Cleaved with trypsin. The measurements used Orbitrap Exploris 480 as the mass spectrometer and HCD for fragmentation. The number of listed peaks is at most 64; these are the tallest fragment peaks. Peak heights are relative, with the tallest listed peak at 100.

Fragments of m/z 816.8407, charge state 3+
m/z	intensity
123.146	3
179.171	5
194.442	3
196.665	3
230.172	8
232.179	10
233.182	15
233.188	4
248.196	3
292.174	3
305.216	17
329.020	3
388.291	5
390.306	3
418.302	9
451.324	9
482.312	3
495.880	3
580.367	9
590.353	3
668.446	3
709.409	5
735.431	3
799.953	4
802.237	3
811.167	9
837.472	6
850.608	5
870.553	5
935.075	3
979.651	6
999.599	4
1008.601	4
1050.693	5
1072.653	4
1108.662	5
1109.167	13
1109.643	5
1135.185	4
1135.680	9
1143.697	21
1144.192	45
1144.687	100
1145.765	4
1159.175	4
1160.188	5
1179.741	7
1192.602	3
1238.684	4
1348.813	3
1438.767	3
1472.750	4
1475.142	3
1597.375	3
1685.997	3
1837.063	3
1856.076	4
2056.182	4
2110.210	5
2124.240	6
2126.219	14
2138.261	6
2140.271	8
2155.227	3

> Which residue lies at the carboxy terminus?
K (lysine).

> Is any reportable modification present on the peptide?
Yes, report a TMTpro tag on the N-terminus, a TMTpro tag on K2, a TMTpro tag on K6 and a TMTpro tag on K10.

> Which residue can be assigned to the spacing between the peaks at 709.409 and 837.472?
The separation is 128.063, consistent with glutamine (Q) at residue mass 128.059.

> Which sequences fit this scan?
(tmtpro)-LK(tmtpro)EAEK(tmtpro)QEEK(tmtpro)
Confidence in the match: confident

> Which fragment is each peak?
305.216: tag ion
390.306: a1
418.302: b1
451.324: y1
580.367: y2
709.409: y3
735.431: y7 2+
799.953: y8 2+
811.167: parent-NH3 3+
837.472: y4
850.608: b2
870.553: b7 2+
935.075: b8 2+
979.651: b3
999.599: b9 2+
1050.693: b4
1179.741: b5

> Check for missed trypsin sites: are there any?
2 missed: after K2 and K6.

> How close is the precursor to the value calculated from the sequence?
Computed m/z 816.8320, giving +10.7 ppm error.

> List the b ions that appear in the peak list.
b1, b2, b3, b4, b5, b7, b8 and b9.

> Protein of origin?
SLIT-ROBO Rho GTPase-activating protein 1 (Srgap1, Q91Z69), residues 182 to 191; it is shared, with other genes numbering 2.